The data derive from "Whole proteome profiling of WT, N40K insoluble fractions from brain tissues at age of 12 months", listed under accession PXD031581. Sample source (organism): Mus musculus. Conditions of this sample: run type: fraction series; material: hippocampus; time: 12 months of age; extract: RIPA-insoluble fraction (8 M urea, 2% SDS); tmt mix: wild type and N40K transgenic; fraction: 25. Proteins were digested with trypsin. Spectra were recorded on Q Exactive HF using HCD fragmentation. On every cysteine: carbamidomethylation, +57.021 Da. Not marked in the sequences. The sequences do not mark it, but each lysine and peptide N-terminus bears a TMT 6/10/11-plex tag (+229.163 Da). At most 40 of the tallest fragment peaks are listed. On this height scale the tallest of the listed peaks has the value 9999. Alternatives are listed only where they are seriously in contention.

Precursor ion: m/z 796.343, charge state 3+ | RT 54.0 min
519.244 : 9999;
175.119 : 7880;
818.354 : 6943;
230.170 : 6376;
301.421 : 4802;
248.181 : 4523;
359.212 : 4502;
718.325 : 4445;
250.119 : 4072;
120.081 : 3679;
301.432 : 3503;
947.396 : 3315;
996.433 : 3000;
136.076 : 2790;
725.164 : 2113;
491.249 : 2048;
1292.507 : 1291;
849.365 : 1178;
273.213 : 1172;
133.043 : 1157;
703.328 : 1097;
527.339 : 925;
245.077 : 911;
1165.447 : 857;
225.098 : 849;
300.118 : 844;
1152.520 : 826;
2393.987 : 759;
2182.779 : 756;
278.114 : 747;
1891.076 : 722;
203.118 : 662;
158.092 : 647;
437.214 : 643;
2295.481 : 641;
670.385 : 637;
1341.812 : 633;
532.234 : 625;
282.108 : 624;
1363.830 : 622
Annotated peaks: 175.119 = y1, 437.214 = y3, 718.325 = y6, 849.365 = y7, 996.433 = y8, 1152.520 = y10, 359.212 = b1, 519.244 = b2, 703.328 = b4, 818.354 = b5, 947.396 = b6, 1292.507 = b10, 158.092 = y1-NH3, 491.249 = a2, 225.098 = int SH, 245.077 = int DE, 282.108 = int PSD-H2O, 300.118 = int PSD, 120.081 = Imm-F, 133.043 = Imm-C(cam), 230.170 = intact tag
Putative IDs:
  ECPSDECGAGVFMGSHFDR | high
Modified residues: only the fixed ones
Explained intensity: 66%
Bond coverage: 12 of 18
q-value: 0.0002
Taxon: Mus musculus
Neutral mass: 2386.007 Da